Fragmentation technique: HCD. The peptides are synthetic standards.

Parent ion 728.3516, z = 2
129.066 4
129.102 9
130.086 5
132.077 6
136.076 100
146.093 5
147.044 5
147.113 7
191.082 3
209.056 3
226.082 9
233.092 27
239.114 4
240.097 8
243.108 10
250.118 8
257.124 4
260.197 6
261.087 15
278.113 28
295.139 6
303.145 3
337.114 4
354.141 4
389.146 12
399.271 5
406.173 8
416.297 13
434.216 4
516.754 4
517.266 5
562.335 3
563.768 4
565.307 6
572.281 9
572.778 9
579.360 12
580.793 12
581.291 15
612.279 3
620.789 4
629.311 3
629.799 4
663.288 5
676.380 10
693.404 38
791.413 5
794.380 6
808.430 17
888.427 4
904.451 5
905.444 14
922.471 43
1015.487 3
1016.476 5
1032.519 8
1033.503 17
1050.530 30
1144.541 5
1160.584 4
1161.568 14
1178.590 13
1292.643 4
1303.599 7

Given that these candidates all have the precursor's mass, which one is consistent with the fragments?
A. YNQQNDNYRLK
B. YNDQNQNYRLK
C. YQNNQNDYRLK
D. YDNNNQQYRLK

Option A.

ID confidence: 0.99
Matched peaks: y1 at 147.113, y2 at 260.197, y3 at 416.297, y4 at 579.360, y5 at 693.404, y6 at 808.430, y7 at 922.471, y8 at 1050.530, y9 at 1178.590, y10 at 1292.643, b2 at 278.113, b3 at 406.173, y1-18 at 129.102, y1-17 at 130.086, y3-17 at 399.271, y4-17 at 562.335, y5-17 at 676.380, y7-17 at 905.444, y8-18 at 1032.519, y8-17 at 1033.503, y9-18 at 1160.584, y9-17 at 1161.568, y9-18(2+) at 580.793, y9-17(2+) at 581.291, b2-17 at 261.087, b3-17 at 389.146, a2 at 250.118, int. NQ at 243.108, int. QQ at 257.124, int. NYR at 434.216, imm Y at 136.076